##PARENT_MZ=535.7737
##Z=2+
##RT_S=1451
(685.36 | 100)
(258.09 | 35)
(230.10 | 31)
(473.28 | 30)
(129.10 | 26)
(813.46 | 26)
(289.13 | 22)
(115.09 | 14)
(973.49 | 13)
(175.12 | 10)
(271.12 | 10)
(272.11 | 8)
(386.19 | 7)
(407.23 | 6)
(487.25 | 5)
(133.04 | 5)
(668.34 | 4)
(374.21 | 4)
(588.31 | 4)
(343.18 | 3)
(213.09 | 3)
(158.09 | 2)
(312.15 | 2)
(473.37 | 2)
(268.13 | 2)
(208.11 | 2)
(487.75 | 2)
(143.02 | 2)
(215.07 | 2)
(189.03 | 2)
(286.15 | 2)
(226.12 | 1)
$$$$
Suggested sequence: PC[+57.0215]KPDVAQR, high, 99%
Mods: carbamidomethylation on C2
Chemical formula: C44H75N15O14S
Matched intensity: 81%
Protein: Cys-tRNA(Pro)/Cys-tRNA(Cys) deacylase (Rmet_0518, Q1LR22)
Location: 90-98
Taxon: Cupriavidus metallidurans
Cleavage: one end was not made by the enzyme
Order not shown by the fragments: A7-Q8
Labelled peaks: 133.04 [immonium C(cam)]; 158.09 [y1-NH3]; 175.12 [y1]; 213.09 [int. PD]; 230.10 [a2]; 258.09 [b2]; 286.15 [y2-NH3]; 289.13 [int. C[+57.0215]K]; 312.15 [int. PDV]; 343.18 [y6^2]; 374.21 [y3]; 386.19 [b3]; 407.23 [y7^2]; 473.28 [y4]; 487.25 [y8^2]; 588.31 [y5]; 668.34 [y6-NH3]; 685.36 [y6]; 813.46 [y7]; 973.49 [y8]

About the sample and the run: Sample origin: Cupriavidus metallidurans CH34. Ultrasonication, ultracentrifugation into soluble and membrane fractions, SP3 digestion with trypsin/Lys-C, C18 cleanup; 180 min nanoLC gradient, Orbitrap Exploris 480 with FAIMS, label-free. Recorded for this sample: medium: Tris-buffered mineral salt medium with sodium gluconate. Proteins were digested with trypsin. Fragmentation: HCD; instrument: Orbitrap Exploris 480.